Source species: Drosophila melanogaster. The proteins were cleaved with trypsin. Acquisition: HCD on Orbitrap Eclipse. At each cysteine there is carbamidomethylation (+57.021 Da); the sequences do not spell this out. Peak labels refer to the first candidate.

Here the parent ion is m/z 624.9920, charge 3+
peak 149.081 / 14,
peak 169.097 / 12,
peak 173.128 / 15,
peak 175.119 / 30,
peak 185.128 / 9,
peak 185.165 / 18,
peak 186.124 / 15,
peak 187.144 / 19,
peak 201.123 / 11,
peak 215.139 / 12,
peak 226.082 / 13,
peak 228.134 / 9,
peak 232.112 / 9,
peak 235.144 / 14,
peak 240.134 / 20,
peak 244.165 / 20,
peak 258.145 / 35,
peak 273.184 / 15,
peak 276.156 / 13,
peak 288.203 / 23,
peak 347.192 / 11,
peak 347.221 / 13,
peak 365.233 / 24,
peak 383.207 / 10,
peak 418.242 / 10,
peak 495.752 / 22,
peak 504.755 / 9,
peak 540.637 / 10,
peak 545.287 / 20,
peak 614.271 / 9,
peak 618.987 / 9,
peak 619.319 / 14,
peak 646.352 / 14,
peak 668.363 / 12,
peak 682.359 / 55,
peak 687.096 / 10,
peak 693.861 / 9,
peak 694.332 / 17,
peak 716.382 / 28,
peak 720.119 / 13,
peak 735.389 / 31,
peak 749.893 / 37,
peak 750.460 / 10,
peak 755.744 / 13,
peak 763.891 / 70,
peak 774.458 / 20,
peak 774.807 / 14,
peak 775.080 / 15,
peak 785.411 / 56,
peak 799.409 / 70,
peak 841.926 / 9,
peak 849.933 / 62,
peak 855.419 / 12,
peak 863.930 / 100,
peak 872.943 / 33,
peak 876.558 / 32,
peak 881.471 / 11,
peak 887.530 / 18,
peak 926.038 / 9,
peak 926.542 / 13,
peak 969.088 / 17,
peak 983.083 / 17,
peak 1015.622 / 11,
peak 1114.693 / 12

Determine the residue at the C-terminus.
Lysine, symbol K.

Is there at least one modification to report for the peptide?
Negative.

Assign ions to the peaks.
276.156 → y2
347.192 → y3
694.332 → b5
504.755 → b8++
682.359 → b11++
763.891 → b12++
799.409 → b13++
863.930 → b14++
258.145 → y2-H2O
849.933 → y14-H2O++
495.752 → b8-H2O++
855.419 → b14-NH3++
618.987 → precursor-H2O+++
619.319 → precursor-NH3+++

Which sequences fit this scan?
RFNFETGRIELYAEK (99%)

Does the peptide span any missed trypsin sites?
Yes: after R1 and R8 (2 in all).

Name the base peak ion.
That's b14++ at m/z 863.930, in other words the first 14 residues (RFNFETGRIELYAE), charge 2+.

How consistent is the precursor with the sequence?
The error is +0.6 ppm, given a calculated m/z of 624.9916.